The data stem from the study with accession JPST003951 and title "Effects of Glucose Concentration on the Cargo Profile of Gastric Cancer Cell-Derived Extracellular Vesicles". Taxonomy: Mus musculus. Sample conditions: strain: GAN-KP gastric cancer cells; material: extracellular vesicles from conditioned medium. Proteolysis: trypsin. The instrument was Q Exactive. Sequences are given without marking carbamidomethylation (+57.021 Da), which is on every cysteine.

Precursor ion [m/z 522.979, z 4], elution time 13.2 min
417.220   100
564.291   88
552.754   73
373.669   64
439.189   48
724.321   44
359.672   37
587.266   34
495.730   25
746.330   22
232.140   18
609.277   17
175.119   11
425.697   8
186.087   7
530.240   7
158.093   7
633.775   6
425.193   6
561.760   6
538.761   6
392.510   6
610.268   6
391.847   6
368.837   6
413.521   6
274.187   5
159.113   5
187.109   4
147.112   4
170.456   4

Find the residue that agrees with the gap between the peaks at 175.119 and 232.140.
They sit 57.021 apart, and that matches glycine (G) (residue mass 57.021).

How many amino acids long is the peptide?
17 residues.

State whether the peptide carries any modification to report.
No modifications to list.

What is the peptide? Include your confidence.
RHEEGHMLNCTCFGQGR, probability 99%

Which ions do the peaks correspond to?
y1-17: 158.093
y1: 175.119
GQ internal: 186.087
y2: 232.140
b9^3: 368.837
b6^2: 373.669
y4: 417.220
b7^2: 439.189
b8^2: 495.730
b9^2: 552.754
y5: 564.291
b5: 609.277
y6: 724.321
b6: 746.330